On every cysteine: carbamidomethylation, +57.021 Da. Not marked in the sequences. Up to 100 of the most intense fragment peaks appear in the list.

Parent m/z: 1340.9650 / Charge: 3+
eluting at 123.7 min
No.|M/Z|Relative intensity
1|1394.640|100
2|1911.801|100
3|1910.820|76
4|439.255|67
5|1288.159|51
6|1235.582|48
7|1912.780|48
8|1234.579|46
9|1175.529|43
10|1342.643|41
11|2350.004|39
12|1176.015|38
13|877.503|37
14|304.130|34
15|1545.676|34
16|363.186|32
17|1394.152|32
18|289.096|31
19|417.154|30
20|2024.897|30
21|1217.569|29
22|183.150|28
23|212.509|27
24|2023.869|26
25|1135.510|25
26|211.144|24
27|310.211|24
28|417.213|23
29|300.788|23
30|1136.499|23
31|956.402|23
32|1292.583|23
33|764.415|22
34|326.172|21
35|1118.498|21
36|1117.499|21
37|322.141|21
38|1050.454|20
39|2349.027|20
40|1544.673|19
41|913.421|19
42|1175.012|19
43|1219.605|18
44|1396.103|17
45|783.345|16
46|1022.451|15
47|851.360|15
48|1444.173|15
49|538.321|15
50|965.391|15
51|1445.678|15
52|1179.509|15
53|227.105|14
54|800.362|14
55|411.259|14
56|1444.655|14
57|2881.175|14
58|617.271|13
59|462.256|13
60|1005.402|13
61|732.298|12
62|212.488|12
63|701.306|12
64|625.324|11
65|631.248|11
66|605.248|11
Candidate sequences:
1) YASICQQNGLVPIVEPEVLPD(-18.01)GDHDLEHCQYVSEK, very low, 20%
2) YASICQQNGLVPIVEPEVLPDGD(-18.01)HDLEHCQYVSEK, very low, 20%
The fragments leave the site open.
Marked peaks under the best match: 304.130 b(3)-H2O, 310.211 internal LVP, 322.141 b(3), 326.172 internal VEP, 363.186 y(3), 417.154 internal CQQ, 417.213 b(4)-H2O, 439.255 internal PIVE, 462.256 y(4), 625.324 y(5), 851.360 b(7), 913.421 y(7), 1005.402 b(9)-NH3, 1022.451 b(9), 1050.454 y(8), 1117.499 b(10)-H2O, 1118.498 b(10)-NH3, 1135.510 b(10), 1175.012 y(20) 2+, 1179.509 y(9), 1217.569 b(11)-NH3, 1234.579 b(11), 1235.582 b(11) isotope, 1292.583 y(10), 1394.152 y(24) 2+, 1544.673 y(12), 1545.676 y(12) isotope, 1910.820 y(16), 2023.869 y(17), 2349.027 y(20)

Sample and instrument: The analysed material came from Rattus norvegicus. Conditions of this sample: strain: Sprague-Dawley; material: liver; treatment: disulfiram; dose: 100 mg/kg body weight; medium: standard diet; time: 12 weeks. Digestion of the proteins employed trypsin. Fragmentation: HCD; instrument: Q Exactive.